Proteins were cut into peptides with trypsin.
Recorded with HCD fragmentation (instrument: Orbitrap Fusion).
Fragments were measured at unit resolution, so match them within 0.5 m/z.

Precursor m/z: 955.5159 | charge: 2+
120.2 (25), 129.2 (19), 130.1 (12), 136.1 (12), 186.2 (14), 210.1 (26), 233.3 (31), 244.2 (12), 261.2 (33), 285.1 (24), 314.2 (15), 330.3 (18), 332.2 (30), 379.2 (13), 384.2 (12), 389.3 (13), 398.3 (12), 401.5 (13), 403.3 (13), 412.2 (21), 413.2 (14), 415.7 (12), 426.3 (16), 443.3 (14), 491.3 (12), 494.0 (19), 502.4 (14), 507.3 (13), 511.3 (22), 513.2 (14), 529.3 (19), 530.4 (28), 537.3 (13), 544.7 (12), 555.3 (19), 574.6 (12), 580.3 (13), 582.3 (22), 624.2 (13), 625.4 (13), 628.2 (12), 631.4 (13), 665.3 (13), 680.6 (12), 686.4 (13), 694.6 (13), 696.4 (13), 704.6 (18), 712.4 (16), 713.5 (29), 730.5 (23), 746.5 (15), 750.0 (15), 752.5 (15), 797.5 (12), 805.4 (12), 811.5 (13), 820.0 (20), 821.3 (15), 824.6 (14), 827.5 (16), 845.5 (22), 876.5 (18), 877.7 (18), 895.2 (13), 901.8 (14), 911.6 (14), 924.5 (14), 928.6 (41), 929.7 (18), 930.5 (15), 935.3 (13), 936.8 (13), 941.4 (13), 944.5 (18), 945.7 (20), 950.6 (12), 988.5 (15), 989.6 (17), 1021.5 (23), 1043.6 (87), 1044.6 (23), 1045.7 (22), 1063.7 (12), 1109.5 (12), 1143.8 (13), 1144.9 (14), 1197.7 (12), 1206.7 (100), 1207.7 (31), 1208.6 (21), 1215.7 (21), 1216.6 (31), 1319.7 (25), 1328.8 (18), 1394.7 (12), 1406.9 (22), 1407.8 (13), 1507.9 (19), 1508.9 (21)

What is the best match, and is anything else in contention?
#1 FIAATSLYSPESIQAIAK (0.99)

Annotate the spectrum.
- y1-H2O, 129.2
- imm. Y, 136.1
- a2, 233.3
- b2, 261.2
- b3-H2O or y3-NH3, 314.2
- b3, 332.2
- b4, 403.3
- y5, 530.4
- b7-H2O, 686.4
- y7-NH3, 713.5
- y7, 730.5
- y10, 1043.6
- y10+i, 1044.6
- y11, 1206.7
- y11+i, 1207.7
- y12, 1319.7
- y13, 1406.9
- y13+i, 1407.8
- y14, 1507.9
- b14, 1508.9

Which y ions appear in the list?
y5, y7, y10, y11, y12, y13 and y14.

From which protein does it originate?
D-beta-hydroxybutyrate dehydrogenase, mitochondrial (BDH1, Q02338), residues 241 to 258.

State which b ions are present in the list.
b2, b3, b4 and b14.

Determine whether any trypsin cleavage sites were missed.
No.